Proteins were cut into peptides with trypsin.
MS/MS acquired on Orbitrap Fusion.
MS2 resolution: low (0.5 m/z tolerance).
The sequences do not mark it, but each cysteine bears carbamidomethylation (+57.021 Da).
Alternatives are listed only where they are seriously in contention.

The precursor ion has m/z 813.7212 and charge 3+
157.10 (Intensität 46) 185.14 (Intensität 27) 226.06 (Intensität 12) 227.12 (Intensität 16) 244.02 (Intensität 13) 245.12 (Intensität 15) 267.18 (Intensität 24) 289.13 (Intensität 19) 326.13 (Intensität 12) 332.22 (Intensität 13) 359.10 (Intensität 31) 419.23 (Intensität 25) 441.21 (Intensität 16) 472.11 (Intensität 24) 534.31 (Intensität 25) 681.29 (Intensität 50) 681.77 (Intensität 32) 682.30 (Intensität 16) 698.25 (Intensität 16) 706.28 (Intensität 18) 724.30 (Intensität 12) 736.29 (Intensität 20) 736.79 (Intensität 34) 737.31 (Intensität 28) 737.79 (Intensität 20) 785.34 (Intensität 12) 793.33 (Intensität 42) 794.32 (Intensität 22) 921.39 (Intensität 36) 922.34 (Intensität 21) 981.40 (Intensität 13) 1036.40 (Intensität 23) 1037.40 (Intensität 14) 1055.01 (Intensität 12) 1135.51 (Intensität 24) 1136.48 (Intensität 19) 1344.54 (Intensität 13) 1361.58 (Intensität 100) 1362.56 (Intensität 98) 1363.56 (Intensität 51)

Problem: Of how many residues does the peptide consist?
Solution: 21 residues in total.

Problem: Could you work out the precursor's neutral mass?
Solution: The neutral mass is 2438.142 Da, from (m/z − 1.00728) × 3.

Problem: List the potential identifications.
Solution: ALFFDENLQPEVDKSGDDIMR
Posterior probability: 99%

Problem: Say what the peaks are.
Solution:
m/z 1361.58: y12
m/z 1362.56: y12 isotope
m/z 681.29: y12++
m/z 157.10: a2 or y1-H2O
m/z 793.33: y7
m/z 921.39: y8
m/z 185.14: b2
m/z 419.23: y3
m/z 534.31: y4
m/z 1135.51: y10
m/z 1036.40: y9
m/z 794.32: y7 isotope
m/z 922.34: y8 isotope
m/z 736.29: y13-H2O++
m/z 289.13: y2-NH3
m/z 1136.48: y10 isotope
m/z 706.28: y6
m/z 1037.40: y9 isotope
m/z 1344.54: y12-NH3
m/z 332.22: b3
m/z 981.40: y17++

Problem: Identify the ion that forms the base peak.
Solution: The peak at m/z 1361.58 is assigned to y12, which represents the last 12 residues (PEVDKSGDDIMR), charge 1+.

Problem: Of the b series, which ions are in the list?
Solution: b2 and b3.